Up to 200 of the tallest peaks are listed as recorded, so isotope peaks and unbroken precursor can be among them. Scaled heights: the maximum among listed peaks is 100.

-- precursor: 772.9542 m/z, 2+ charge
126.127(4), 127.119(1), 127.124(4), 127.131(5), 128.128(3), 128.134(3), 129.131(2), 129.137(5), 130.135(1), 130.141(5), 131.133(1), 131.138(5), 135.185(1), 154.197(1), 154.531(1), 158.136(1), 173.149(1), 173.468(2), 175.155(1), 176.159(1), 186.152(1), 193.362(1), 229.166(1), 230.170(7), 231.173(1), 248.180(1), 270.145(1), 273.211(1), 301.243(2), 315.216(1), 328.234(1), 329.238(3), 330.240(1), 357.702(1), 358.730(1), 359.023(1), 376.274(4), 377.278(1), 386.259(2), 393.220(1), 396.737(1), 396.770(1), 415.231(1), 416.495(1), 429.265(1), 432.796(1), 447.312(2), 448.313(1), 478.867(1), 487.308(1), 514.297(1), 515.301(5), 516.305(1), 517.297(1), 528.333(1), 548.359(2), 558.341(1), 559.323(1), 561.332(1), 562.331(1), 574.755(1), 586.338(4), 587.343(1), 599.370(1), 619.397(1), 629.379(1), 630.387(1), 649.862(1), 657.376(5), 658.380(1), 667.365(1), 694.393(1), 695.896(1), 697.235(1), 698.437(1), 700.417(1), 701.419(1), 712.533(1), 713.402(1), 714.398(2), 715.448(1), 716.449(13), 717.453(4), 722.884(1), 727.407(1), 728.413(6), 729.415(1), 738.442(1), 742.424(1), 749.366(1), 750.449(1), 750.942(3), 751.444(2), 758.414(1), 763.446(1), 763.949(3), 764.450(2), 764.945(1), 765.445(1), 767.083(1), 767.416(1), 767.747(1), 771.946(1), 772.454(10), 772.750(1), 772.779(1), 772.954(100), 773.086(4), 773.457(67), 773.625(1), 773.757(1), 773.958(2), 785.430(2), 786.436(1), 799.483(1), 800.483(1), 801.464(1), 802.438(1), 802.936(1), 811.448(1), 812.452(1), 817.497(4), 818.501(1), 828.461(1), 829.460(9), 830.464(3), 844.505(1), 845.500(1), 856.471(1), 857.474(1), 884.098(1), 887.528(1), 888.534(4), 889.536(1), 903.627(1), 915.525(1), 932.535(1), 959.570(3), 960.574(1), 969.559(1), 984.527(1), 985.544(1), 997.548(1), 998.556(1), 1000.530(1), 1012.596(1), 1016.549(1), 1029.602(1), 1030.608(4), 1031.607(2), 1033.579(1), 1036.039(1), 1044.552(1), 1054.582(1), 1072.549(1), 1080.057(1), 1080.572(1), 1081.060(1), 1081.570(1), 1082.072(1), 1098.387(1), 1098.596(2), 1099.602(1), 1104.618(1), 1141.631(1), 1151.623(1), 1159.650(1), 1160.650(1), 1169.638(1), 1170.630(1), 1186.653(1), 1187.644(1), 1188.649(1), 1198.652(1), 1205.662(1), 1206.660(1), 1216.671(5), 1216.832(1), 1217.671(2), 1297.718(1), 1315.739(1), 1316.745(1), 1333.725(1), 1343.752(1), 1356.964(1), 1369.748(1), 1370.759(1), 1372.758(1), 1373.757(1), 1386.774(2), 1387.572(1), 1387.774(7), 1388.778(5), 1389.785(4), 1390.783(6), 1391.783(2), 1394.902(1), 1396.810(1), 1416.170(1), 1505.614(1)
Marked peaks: reporter at 126.127, reporter at 127.119, reporter at 127.124, reporter at 127.131, reporter at 128.128, reporter at 128.134, reporter at 129.131, reporter at 129.137, reporter at 130.135, reporter at 130.141, reporter at 131.133, reporter at 131.138, intact tag at 230.170, intact tag isotope at 231.173, ATP internal at 270.145, a1 at 301.243, b1 at 329.238, b1 isotope at 330.240, y1 at 376.274, y1 isotope at 377.278, b2 at 386.259, y2 at 447.312, y2 isotope at 448.313, a3 at 487.308, b3 at 515.301, b3 isotope at 516.305, y3 at 548.359, a4 at 558.341, b4 at 586.338, b4 isotope at 587.343, y4 at 619.397, a5 at 629.379, a5 isotope at 630.387, b5 at 657.376, b5 isotope at 658.380, y5-H2O at 698.437, a6 at 700.417, a6 isotope at 701.419, y5 at 716.449, y5 isotope at 717.453, b6 at 728.413, b6 isotope at 729.415, precursor-H2O++ at 763.949, precursor-H2O++ isotope at 764.450, precursor-H2O++ 2nd isotope at 764.945, precursor-H2O++ 3rd isotope at 765.445, precursor++ at 772.954, precursor++ isotope at 773.457, precursor++ 2nd isotope at 773.958, y6-H2O at 799.483, y6-H2O isotope at 800.483, a7 at 801.464, b7-H2O at 811.448, b7-H2O isotope at 812.452, y6 at 817.497, y6 isotope at 818.501, b7 at 829.460, b7 isotope at 830.464, y7 at 888.534, y7 isotope at 889.536, y8 at 959.570, y8 isotope at 960.574, a9 at 969.559, b9 at 997.548, b9 isotope at 998.556, y9-H2O at 1012.596, y9 at 1030.608, y9 isotope at 1031.607, b10 at 1098.596, b10 isotope at 1099.602, y10-H2O at 1141.631, b11-H2O at 1151.623, y10 at 1159.650, y10 isotope at 1160.650, b11 at 1169.638, y11-H2O at 1198.652, y11 at 1216.671, y11 isotope at 1217.671
Matches:
1. [TMT6plex]-VGEAAATPATAK[TMT6plex] 0.99
PTMs: a TMT 6/10/11-plex tag on the N-terminus and a TMT 6/10/11-plex tag on K12 | Formula: C62[13C]8H119N15[15N]2O21 | Calculated monoisotopic mass: 1543.8976 Da | Error: -2.4 ppm | Backbone bonds with an ion: 11 of 11 | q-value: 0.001 | Protein match: Putative pre-mRNA splicing factor (CTHT_0011550, G0S0X2) | Taxon: Chaetomium thermophilum | Observed mass: 1543.894 Da

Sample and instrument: Material from Thermochaetoides thermophila was analysed. Sample details: strain: CGMCC 3.17990; material: mycelium; medium: CCM medium; time: 3 days growth; temperature: 30, 50 and 55 °C mixed in one TMT set; fraction: 1. Protein cleavage by trypsin. Acquisition details: instrument Q Exactive Plus, fragmentation HCD.